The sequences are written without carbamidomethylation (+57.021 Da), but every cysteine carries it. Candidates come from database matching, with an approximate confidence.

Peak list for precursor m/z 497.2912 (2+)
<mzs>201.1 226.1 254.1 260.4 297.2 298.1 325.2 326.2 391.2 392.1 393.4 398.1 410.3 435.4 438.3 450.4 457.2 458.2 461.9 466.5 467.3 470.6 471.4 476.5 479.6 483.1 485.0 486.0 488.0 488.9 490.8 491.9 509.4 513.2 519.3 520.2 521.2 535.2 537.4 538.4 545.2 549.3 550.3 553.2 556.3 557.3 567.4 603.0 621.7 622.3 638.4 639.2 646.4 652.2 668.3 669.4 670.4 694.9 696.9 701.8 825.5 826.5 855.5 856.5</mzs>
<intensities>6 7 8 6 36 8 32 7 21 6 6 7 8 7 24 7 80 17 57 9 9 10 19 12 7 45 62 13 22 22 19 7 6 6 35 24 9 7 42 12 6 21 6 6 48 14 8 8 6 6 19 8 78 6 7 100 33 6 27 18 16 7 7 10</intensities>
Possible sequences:
- APGVLVPGGAR 99%
Mods: none
Formula: C44H76N14O12
Calculated mass: 992.5767 Da
Precursor mass error: -8.9 ppm
Protein: Chloroplast RNase J variant 1 (RNJ1, B2YFW5)
Location: 775-785
Taxon: Chlamydomonas reinhardtii
Peaks accounted for:
226.1 → b(3)
297.2 → a(4)
325.2 → b(4)
438.3 → b(5)
457.2 → y(5)
458.2 → y(5) M+1
461.9 → y(10)++
509.4 → a(6)
537.4 → b(6)
538.4 → b(6) M+1
556.3 → y(6)
557.3 → y(6) M+1
669.4 → y(7)
670.4 → y(7) M+1
825.5 → y(9)
826.5 → y(9) M+1

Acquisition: Sample species: Chlamydomonas reinhardtii. Experimental condition: run type: fraction series; strain: UTEX 2337 (cell wall-less); material: whole cells; extract: nuclear extract (CelLytic PN kit); method: size exclusion fractionation (BioSep-SEC-s4000), Orbitrap Fusion; fraction: 34. The peptides result from digestion with trypsin. Expect fragment mass errors of up to 0.5 m/z.